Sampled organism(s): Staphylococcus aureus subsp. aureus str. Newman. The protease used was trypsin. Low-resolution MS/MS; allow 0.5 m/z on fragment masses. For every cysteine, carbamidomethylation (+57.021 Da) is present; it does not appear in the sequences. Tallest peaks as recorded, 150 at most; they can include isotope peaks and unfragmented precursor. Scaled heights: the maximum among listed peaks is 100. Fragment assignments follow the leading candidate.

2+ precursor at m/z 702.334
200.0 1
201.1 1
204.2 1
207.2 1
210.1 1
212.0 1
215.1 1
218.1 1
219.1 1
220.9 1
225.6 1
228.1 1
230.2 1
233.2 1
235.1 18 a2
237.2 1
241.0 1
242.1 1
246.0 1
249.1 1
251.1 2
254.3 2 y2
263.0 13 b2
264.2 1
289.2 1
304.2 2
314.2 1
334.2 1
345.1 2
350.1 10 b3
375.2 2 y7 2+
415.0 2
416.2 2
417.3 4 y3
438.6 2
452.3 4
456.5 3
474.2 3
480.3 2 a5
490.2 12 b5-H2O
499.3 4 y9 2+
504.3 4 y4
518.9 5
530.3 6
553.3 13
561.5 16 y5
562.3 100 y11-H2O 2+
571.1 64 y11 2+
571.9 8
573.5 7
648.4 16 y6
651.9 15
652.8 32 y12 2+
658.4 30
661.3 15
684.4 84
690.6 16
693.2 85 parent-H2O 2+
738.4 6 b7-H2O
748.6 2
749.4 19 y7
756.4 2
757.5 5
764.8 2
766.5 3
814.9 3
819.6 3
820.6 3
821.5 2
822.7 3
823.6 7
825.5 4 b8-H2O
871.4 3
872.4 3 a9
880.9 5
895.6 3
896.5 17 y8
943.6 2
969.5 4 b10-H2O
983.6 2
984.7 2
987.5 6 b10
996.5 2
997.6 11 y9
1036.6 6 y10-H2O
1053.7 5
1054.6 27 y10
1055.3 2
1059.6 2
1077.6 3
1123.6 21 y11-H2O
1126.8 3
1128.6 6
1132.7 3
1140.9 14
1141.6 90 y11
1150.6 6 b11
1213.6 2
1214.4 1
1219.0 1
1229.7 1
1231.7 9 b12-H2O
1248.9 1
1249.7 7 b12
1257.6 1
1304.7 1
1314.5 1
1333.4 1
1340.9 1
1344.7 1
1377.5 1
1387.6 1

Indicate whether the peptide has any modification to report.
Yes, list oxidation on M6 and a heavy SILAC label on K13.

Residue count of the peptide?
Residue count: 13.

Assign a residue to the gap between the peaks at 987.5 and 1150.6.
The separation is 163.1, consistent with tyrosine (Y) at residue mass 163.1.

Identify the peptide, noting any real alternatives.
VYSGTM(+15.99)TSGSYVK(+8.01)
Match probability: 99%
Competing matches: none in contention

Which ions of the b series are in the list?
b2, b3, b10, b11 and b12.

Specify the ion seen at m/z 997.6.
m/z 997.6 represents y9, namely the last 9 residues (TMTSGSYVK), charge 1+.

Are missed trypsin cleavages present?
Zero.